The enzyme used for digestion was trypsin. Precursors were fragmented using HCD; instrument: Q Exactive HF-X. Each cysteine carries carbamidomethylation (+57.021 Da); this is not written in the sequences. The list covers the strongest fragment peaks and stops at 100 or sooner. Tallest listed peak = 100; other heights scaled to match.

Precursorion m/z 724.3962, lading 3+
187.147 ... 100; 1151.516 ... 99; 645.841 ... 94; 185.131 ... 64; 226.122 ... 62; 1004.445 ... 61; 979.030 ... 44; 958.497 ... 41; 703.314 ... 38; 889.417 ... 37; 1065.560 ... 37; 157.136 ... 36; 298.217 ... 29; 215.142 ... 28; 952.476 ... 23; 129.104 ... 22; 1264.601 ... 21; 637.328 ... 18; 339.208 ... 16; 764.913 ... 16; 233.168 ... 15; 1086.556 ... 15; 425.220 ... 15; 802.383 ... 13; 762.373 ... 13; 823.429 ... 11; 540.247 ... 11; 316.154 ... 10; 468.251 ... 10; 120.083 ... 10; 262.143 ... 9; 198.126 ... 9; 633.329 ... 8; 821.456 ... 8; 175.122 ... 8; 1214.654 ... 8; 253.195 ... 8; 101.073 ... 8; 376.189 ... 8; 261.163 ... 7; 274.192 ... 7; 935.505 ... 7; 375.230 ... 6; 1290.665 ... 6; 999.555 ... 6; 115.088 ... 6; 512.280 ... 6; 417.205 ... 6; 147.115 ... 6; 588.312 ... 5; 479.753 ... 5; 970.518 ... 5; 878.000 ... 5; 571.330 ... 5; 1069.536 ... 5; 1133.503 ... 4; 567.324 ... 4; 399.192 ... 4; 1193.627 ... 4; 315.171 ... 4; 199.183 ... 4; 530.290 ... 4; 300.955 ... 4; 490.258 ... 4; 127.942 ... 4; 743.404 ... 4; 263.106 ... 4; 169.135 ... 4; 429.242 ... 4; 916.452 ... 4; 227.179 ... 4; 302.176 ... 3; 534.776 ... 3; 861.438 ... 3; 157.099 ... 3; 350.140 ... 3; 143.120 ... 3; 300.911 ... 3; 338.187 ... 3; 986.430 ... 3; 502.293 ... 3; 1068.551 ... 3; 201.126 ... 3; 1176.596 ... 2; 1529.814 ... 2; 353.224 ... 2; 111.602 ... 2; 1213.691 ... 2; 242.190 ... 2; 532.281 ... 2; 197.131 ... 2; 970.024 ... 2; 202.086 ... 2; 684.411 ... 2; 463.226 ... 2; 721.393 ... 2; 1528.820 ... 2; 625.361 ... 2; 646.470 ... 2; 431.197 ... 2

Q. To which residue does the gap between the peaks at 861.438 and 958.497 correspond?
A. Delta = 97.059; match: proline (P) (residue mass 97.053).

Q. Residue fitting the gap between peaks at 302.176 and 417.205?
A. The observed gap, 115.029, agrees with the residue mass of aspartate (D), 115.027.

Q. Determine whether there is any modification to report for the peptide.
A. No modifications to list.

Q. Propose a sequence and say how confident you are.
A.
#1 TLSDLISNLKQPVETEEVR | fairly confident

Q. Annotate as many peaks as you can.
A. 101.073: imm(Q), 175.122: y1+, 187.147: a2+, 197.131: b2-H2O+, 215.142: b2+, 274.192: y2+, 302.176: b3+, 315.171: internal-ISN, 316.154: internal-LSD, 399.192: b4-H2O+, 417.205: b4+, 429.242: internal-LSDL, 479.753: y8++, 502.293: a5+, 512.280: b5-H2O+, 530.290: b5+, 532.281: y4+, 534.776: y9-H2O++, 625.361: b6-H2O+, 633.329: y5+, 721.393: y12++, 762.373: y6+, 764.913: y13++, 821.456: y14++, 861.438: y7+, 878.000: y15++, 935.505: y16++, 958.497: y8+, 970.024: y17-H2O++, 970.518: y17-NH3++, 979.030: y17++, 1068.551: y9-H2O+, 1069.536: y9-NH3+, 1086.556: y9+, 1213.691: b11+, 1214.654: y10+, 1528.820: y13+, 1529.814: y13+ isotope
Probable second peptide in the scan: ALIFDSVYDSYR [z=2] - 185.131: b2+, 298.217: b3+, 338.187: y2+, 425.220: y3+, 540.247: y4+, 703.314: y5+, 802.383: y6+, 889.417: y7+, 1004.445: y8+, 1151.516: y9+, 1264.601: y10+